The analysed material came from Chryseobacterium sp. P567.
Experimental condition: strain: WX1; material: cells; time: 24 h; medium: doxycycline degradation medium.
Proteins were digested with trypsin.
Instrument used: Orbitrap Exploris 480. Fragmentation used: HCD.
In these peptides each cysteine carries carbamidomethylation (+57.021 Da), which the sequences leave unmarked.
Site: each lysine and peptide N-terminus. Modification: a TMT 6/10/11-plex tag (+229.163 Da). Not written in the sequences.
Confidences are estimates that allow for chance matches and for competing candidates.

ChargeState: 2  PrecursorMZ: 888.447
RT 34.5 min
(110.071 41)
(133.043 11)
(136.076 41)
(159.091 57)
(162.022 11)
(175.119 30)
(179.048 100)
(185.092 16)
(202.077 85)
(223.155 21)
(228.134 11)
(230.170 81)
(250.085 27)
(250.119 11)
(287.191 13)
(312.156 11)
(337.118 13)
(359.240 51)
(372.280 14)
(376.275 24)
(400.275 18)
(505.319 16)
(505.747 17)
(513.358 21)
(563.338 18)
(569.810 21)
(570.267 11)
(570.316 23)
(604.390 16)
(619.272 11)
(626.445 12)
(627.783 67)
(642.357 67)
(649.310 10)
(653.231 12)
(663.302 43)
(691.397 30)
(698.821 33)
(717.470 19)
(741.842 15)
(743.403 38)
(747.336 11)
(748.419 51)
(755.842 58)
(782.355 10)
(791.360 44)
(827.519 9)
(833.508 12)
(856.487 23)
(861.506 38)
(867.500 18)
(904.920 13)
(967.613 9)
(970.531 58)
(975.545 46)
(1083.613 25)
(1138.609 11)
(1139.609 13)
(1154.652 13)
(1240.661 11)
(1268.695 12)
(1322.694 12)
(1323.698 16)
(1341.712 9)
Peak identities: 179.048 y1 +C | 250.085 y2 +A | 337.118 y3 +S | 563.338 b3 +YGL | 691.397 b4 +Q | 748.419 b5 +G | 861.506 b6 +I | 975.545 b7 +N | 1138.609 b8 +Y | 1322.694 b10-H2O | 833.508 a6 | 133.043 immonium C(cam) | 136.076 immonium Y | 230.170 whole tag | 1139.609 b8 iso1 | 1323.698 b10-H2O iso1
Top hit: YGLQGINYTTVSAC, confident
PTMs: only the fixed ones
Molecular formula: C75[13C]4H123N18[15N]O25S
Calculated monoisotopic mass: 1774.8763 Da
Intensity explained: 30%
Cleavages seen: 9 of 13
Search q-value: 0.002
Protein: 3-oxoacyl-[acyl-carrier-protein] synthase 2 (fabF, A0A411DRI8)
Location: 150-163
Peptide ends: one end was not made by the enzyme
Order not fixed by the main ion series: Y1-L3, T9-V11